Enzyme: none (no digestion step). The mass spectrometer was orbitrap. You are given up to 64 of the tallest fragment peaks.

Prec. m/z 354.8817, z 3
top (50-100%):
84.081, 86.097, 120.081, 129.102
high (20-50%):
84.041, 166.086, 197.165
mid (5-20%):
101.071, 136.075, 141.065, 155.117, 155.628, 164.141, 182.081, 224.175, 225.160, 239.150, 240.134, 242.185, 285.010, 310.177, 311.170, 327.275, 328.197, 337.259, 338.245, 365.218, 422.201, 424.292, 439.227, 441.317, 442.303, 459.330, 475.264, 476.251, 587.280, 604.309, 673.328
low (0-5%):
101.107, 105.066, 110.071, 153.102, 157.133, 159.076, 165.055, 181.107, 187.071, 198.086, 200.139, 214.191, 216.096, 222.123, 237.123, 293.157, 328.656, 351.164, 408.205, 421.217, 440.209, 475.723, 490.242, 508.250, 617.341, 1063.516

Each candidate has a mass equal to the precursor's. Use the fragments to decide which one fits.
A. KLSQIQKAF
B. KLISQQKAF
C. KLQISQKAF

Candidate B. Totals of matched b and y ions: 4 for A, 6 for B and 4 for C.

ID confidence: 99%
Peak assignments: y1 at 166.086 | y2 at 237.123 | y3 at 365.218 | y5^2 at 311.170 | b2 at 242.185 | b4 at 442.303 | y4-H2O at 475.264 | y4-NH3 at 476.251 | y5-NH3 at 604.309 | b2-H2O at 224.175 | b2-NH3 at 225.160 | b3-H2O at 337.259 | b3-NH3 at 338.245 | b4-H2O at 424.292 | a1 at 101.107 | a2 at 214.191 | a3 at 327.275 | int QKA at 328.197 | imm(K-NH3) at 84.081 | imm(L/I) at 86.097 | imm(Q) at 101.071 | imm(F) at 120.081